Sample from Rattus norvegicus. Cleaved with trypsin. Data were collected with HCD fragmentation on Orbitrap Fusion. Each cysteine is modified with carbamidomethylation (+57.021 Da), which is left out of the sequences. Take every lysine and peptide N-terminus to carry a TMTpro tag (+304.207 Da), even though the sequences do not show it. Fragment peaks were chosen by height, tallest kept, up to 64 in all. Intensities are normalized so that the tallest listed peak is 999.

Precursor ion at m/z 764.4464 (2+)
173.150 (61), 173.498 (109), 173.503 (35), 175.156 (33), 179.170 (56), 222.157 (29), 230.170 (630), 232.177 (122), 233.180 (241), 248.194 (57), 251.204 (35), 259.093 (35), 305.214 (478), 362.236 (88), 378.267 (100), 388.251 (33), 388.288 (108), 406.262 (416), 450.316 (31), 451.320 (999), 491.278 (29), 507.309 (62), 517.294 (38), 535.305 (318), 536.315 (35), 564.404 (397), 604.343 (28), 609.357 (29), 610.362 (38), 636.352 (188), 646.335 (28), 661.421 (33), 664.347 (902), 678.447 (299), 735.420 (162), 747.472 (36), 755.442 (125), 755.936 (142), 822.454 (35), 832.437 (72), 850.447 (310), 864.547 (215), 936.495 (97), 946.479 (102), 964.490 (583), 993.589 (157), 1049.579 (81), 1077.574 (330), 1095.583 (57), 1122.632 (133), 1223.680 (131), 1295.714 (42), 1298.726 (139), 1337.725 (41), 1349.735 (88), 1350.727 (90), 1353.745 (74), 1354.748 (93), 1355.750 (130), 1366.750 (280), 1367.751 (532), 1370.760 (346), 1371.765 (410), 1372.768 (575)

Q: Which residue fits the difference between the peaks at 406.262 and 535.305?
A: They sit 129.043 apart, and that matches glutamate (E) (residue mass 129.043).

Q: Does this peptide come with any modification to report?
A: Modifications to report: none.

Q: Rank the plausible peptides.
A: TEEVSNLK
Confidence in the match: 99%
Also possible: none

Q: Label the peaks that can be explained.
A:
m/z 451.320: y1
m/z 664.347: b3
m/z 964.490: b6
m/z 305.214: whole tag
m/z 406.262: b1
m/z 564.404: y2
m/z 1077.574: b7
m/z 535.305: b2
m/z 850.447: b5
m/z 678.447: y3
m/z 864.547: y5
m/z 636.352: a3
m/z 993.589: y6
m/z 755.936: precursor-NH3++
m/z 1122.632: y7
m/z 755.442: precursor-H2O++
m/z 946.479: b6-H2O
m/z 378.267: a1
m/z 936.495: a6
m/z 1049.579: a7
m/z 832.437: b5-H2O
m/z 507.309: a2
m/z 517.294: b2-H2O
m/z 747.472: y4-H2O
m/z 822.454: a5
m/z 259.093: int. EE
m/z 661.421: y3-NH3
m/z 646.335: b3-H2O

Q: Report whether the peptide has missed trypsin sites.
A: Zero.

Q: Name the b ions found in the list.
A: b1, b2, b3, b5, b6 and b7.

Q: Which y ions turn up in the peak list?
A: y1, y2, y3, y5, y6 and y7.